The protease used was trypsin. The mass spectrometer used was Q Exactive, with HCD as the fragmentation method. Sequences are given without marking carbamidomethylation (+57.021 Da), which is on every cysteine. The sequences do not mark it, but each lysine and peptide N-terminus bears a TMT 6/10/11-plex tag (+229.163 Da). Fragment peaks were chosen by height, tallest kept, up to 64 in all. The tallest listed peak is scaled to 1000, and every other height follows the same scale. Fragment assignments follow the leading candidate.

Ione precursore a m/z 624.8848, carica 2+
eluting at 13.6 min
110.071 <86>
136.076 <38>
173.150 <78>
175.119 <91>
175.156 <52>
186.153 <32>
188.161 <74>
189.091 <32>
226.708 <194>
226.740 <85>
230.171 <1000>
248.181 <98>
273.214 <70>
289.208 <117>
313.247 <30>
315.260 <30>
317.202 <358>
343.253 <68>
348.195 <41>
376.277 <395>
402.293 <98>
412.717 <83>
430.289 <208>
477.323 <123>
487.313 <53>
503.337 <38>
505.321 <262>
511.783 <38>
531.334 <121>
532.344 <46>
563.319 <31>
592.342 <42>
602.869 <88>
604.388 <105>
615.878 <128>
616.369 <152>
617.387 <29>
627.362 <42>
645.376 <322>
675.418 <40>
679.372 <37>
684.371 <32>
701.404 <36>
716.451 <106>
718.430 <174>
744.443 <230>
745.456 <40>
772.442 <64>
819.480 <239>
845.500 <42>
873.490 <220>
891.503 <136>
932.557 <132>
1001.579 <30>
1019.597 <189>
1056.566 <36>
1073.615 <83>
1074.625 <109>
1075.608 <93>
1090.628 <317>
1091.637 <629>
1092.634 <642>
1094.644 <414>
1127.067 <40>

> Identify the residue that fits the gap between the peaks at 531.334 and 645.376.
The spacing of 114.042 matches asparagine (N), whose residue mass is 114.043.

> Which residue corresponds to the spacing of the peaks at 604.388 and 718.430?
Spacing 114.042 -> asparagine (N), residue mass 114.043.

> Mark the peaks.
376.277  y1
505.321  y2
604.388  y3
718.430  y4
819.480  y5
932.557  y6
317.202  b1
430.289  b2
531.334  b3
645.376  b4
744.443  b5
873.490  b6
487.313  y2-H2O
701.404  y4-NH3
627.362  b4-H2O
289.208  a1
402.293  a2
503.337  a3
617.387  a4
716.451  a5
845.500  a6
615.878  precursor-H2O²⁺
616.369  precursor-NH3²⁺
230.171  tag ion
532.344  b3 isotope
745.456  b5 isotope

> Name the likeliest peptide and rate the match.
SLTNVEK (confidence 99%)